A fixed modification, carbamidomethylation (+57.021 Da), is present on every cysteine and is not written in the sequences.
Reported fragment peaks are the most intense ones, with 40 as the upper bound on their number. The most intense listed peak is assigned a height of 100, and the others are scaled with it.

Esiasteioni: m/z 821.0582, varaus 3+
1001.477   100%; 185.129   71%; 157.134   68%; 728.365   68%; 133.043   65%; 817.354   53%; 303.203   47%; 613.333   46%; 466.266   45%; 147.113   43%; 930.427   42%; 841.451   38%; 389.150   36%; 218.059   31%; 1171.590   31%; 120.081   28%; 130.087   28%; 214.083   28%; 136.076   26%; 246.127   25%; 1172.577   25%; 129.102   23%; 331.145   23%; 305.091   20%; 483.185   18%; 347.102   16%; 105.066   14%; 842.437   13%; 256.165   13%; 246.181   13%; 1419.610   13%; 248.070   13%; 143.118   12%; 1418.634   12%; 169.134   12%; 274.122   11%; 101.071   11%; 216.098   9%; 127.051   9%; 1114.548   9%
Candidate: ALASQGCEILSCGLCLDFYGVK, high, 99%
Molecular formula: C106H169N27O34S3
Theoretical neutral mass: 2460.1487 Da
Intensity explained: 90%
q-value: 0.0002
From protein: SirA family protein (TPE_1194, S6A8E5)
Observed mass: 2460.153 Da
Residues the ladder does not order: A1-L2, S4-E8, S11-C12
Peak annotations: 101.071 imm Q; 120.081 imm F; 129.102 y1-H2O; 130.087 y1-NH3; 133.043 imm C(cam); 136.076 imm Y; 147.113 y1; 157.134 a2; 185.129 b2; 216.098 int SQ; 218.059 int GC; 246.127 int LC-CO; 246.181 y2; 248.070 int SC; 256.165 b3; 274.122 int LC; 303.203 y3; 305.091 int SCG; 331.145 int CGL; 347.102 int GCE; 389.150 int CLD; 466.266 y4; 483.185 int DFYG; 613.333 y5; 728.365 y6; 817.354 b8; 841.451 y7; 930.427 b9; 1001.477 y8; 1114.548 y9; 1171.590 y10; 1418.634 y12

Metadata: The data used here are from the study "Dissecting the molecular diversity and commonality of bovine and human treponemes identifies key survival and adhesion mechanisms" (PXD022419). Sample details: organism: Treponema pedis; material: cell pellet. Digested with trypsin. Instrument for these spectra: Q Exactive.